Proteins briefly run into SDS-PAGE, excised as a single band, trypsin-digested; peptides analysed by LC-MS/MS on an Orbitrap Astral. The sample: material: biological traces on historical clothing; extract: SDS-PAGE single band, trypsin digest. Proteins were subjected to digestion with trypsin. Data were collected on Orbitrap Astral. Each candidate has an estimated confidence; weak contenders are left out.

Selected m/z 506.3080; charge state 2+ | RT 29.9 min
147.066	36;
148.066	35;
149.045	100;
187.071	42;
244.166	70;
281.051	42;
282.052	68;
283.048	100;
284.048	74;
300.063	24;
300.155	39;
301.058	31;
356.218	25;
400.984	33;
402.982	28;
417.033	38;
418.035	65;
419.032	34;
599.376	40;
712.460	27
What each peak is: 244.166 [y2], 599.376 [y5], 712.460 [y6], 187.071 [b2], 300.155 [b3], 356.218 [internal ELL]
Candidate peptides:
* GELLEILPK [50%]
* GELLELLPK [50%]